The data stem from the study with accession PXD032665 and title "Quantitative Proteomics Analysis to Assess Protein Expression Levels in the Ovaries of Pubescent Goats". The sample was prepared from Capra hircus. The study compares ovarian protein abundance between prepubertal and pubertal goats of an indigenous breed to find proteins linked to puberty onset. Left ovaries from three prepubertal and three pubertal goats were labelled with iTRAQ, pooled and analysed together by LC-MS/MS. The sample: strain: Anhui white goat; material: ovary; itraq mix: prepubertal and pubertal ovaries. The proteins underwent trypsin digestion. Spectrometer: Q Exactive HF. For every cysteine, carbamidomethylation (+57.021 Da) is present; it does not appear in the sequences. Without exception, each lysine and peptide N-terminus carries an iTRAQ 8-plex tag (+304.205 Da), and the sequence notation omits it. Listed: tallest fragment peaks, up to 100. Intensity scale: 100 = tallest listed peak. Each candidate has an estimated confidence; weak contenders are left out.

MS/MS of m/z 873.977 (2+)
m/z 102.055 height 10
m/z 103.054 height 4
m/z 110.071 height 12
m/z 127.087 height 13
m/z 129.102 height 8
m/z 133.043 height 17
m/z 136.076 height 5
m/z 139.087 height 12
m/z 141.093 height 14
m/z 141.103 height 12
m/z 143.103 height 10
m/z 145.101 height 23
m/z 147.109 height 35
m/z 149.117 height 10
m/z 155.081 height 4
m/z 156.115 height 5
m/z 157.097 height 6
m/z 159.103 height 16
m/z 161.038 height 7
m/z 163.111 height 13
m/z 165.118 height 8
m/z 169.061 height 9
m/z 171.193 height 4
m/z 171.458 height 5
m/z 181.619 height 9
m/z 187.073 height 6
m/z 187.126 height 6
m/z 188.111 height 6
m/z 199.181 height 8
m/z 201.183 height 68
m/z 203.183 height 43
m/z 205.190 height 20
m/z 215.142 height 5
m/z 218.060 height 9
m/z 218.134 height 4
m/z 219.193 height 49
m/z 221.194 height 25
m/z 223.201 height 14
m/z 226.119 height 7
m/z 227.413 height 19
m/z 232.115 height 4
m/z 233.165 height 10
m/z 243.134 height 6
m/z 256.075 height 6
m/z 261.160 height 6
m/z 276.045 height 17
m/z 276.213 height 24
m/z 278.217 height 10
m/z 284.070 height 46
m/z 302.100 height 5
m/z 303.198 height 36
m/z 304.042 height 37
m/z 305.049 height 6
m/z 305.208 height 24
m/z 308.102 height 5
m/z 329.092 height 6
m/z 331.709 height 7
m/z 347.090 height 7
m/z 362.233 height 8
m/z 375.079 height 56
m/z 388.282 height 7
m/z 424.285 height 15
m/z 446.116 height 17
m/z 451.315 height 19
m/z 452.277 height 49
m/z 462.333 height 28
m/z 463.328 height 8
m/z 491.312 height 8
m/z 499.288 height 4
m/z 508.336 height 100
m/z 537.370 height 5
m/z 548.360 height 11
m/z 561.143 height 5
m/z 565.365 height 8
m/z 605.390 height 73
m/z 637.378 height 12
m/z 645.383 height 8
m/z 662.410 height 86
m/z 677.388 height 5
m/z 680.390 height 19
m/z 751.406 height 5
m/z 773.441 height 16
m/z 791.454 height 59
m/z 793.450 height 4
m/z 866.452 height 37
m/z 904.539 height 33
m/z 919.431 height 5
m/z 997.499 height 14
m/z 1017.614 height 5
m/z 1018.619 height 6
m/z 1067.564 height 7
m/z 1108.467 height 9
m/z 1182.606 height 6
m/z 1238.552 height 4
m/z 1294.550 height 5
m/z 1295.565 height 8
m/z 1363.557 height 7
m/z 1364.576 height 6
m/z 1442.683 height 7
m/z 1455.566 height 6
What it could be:
- FIDGEMIEGK [0.99]
Modifications: only the fixed ones; Formula: C64[13C]14H127N17[15N]2O23S; Calculated monoisotopic mass: 1745.9483 Da; Bond coverage: 8 of 9; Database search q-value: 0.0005
Assignments: 102.055: Imm-E | 424.285: a1 | 451.315: y1 | 452.277: b1 | 491.312: y2-NH3 | 508.336: y2 | 537.370: a2 | 565.365: b2 | 637.378: y3 | 680.390: b3 | 866.452: b5 | 997.499: b6 | 1067.564: y7 | 1182.606: y8